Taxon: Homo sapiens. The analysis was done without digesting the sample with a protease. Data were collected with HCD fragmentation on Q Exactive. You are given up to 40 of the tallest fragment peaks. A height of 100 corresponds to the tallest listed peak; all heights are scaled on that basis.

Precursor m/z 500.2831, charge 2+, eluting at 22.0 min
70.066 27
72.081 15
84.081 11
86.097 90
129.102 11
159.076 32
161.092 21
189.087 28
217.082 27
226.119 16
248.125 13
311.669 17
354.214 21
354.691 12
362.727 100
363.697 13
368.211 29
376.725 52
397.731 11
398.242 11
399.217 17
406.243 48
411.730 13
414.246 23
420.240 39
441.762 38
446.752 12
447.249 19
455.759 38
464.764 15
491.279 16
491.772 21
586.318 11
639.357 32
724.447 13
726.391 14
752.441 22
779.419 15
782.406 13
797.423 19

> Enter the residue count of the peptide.
9 residues in total.

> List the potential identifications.
REKPQISAA
Certainty: high

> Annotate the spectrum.
86.097 imm. L/I; 376.725 b(6)²⁺; 420.240 b(7)²⁺; 455.759 b(8)²⁺; 159.076 internal SA; 639.357 b(5); 368.211 b(6)-NH3²⁺; 70.066 imm. P; 414.246 b(3); 752.441 b(6); 491.772 prec-NH3²⁺; 161.092 y(2); 354.214 internal KPQ; 447.249 b(8)-NH3²⁺; 311.669 b(5)-NH3²⁺; 491.279 prec-H2O²⁺; 226.119 internal PQ; 248.125 y(3); 724.447 a(6); 411.730 b(7)-NH3²⁺; 446.752 b(8)-H2O²⁺; 84.081 imm. K-NH3; 586.318 y(6)

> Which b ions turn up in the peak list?
b3, b5, b6, b7 and b8.

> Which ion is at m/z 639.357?
m/z 639.357 represents b(5), namely the first 5 residues (REKPQ), charge 1+.

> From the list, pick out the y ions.
y2, y3 and y6.

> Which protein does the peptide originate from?
Ubiquitin-associated protein 2 (UBAP2, Q5T6F2), residues 14 to 22.